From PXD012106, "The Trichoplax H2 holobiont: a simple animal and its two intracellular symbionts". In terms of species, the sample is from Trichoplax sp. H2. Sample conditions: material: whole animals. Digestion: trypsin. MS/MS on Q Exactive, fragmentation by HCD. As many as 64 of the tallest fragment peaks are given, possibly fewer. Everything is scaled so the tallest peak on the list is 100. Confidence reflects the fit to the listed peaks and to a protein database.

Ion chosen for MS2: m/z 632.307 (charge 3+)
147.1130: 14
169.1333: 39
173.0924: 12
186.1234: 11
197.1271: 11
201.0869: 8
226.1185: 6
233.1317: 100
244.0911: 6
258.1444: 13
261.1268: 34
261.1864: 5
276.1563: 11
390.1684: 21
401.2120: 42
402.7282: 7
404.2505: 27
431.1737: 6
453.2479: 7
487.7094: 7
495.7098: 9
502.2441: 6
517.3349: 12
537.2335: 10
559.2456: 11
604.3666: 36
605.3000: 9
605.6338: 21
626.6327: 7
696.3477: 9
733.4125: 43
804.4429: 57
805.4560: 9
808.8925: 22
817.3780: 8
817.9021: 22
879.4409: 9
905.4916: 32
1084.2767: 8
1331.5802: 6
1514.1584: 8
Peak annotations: a2 at 233.1317, y7 at 804.4429, y6 at 733.4125, y5 at 604.3666, b2 at 261.1268, y8 at 905.4916, y3 at 404.2505, y14++ at 817.9021, y14-H2O++ at 808.8925, b3 at 390.1684, y1 at 147.1130, y2-H2O at 258.1444, y4 at 517.3349, int(TA) at 173.0924, b2-CH4SO at 197.1271, y2 at 276.1563, b9-H2O++ at 537.2335, y12++ at 696.3477, b8++ at 495.7098, int(AE) at 201.0869, y8++ at 453.2479, y7++ at 402.7282, parent-NH3+++ at 626.6327, int(EN) at 244.0911
Top candidate: M(ox)LENKDNETAESIKEK [0.99]
Elemental formula: C77H131N21O32S
Monoisotopic mass: 1893.8990 Da
Explained intensity: 71%
Cleavages seen: 11 of 15
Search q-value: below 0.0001
Protein match: Uncharacterized protein (TRIADDRAFT_64372, B3SBY2)
Observed mass: 1893.899 Da
Residues whose order the peaks leave open: M1-L2, K5-E8